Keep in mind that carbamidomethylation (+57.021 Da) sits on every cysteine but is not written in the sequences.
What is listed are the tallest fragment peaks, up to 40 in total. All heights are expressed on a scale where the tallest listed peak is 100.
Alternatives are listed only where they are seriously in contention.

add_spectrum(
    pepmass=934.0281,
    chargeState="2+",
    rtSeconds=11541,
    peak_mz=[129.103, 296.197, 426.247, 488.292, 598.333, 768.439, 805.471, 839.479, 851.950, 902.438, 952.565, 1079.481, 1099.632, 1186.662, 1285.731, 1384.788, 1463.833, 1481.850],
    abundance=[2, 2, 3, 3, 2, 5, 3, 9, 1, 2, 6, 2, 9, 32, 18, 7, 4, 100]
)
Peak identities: [(1481.850, "y15"), (1186.662, "y12"), (1285.731, "y13"), (1099.632, "b10"), (839.479, "y9"), (1384.788, "y14"), (952.565, "y10"), (768.439, "b7"), (1463.833, "y15-18"), (426.247, "y4"), (805.471, "y16(2+)"), (598.333, "y6"), (296.197, "internal PVV")]
Possible peptides: {"EQKPVVSFIAGLTAPPGR": 0.99}
Chemical formula: C85H139N23O24 | Error: +2.8 ppm | Bonds covered: 11 of 17 | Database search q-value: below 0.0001 | Protein's organism: Toxoplasma gondii | Observed mass: 1866.042 Da | Residues whose order the peaks leave open: E1-Q2, G11-L12, T13-A14, P15-R18

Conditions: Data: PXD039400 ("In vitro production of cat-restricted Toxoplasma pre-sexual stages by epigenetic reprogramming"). Species in the dataset: Homo sapiens and Toxoplasma gondii RH. Conditions of this sample: strain: RH AP2XII-1 mAID / AP2XI-2 mAID; material: infected human foreskin fibroblast cells; genotype: AP2XII-1 and AP2XI-2 conditional double knockdown (auxin-inducible degron); treatment: indole-3-acetic acid (AP2 depletion); time: 48 h; medium: DMEM with 10% fetal bovine serum. Digestion protease: trypsin. Spectrometer: Q Exactive HF.